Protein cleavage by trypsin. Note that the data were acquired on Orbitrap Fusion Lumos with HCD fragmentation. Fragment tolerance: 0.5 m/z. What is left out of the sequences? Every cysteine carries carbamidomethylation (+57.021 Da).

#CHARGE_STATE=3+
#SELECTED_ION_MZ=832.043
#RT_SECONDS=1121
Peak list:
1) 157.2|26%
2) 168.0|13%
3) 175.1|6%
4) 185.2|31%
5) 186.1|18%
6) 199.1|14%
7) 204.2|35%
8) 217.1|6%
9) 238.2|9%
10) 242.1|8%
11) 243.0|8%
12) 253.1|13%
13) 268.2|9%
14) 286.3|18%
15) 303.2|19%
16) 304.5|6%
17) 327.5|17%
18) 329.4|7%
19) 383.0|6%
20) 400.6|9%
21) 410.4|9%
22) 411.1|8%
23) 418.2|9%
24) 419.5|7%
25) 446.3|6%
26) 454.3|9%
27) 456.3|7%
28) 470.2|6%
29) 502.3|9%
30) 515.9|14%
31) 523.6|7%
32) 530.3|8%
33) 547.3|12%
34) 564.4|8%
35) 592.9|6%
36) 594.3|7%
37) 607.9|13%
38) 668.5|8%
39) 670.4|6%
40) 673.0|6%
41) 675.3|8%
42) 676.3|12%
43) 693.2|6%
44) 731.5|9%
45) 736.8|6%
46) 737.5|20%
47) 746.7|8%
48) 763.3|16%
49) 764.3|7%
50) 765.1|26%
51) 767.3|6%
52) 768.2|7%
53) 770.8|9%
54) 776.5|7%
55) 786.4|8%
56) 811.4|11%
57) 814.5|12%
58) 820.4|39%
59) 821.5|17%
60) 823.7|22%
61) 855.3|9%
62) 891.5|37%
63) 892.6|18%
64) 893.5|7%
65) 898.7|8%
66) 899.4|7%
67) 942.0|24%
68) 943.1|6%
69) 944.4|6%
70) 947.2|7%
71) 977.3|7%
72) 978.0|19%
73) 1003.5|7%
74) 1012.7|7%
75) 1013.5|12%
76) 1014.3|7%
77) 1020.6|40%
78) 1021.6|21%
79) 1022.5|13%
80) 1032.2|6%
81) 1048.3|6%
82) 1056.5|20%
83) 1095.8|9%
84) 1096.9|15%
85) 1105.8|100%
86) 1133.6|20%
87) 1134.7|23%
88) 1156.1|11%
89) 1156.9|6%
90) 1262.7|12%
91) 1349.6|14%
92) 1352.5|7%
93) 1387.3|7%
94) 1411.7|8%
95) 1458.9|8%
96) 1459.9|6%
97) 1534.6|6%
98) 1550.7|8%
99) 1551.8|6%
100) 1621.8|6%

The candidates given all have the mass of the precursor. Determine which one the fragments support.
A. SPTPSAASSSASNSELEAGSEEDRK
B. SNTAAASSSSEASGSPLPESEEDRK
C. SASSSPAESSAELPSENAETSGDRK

(A)

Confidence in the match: almost certain, 99%
Ion assignments: a2+ 157.2; b2+ 185.2; b3-H2O+ 268.2; b3+ or y2-NH3+ 286.3; y2+ 303.2; y3+ 418.2; y8++ 446.3; b5+ 470.2; y4-NH3+ 530.3; y4+ 547.3; b13-H2O++ or y16-H2O+++ 564.4; b7-H2O+ 594.3; b14-H2O++ 607.9; y12++ 675.3; y5+ 676.3; y23+++ 770.8; b9+ 786.4; y15++ 811.4; y7+ 820.4; y7+ 13C 821.5; y16++ or b10-H2O+ 855.3; y8+ 891.5; y8+ 13C 892.6; y17++ 898.7; y18++ 942.0; b11+ 944.4; y9+ 1020.6; y9+ 13C 1021.6; y21++ 1056.5; y10+ 1133.6; y11+ 1262.7; y12+ 1349.6; y14+ 1550.7; y14+ 13C 1551.8; y15+ 1621.8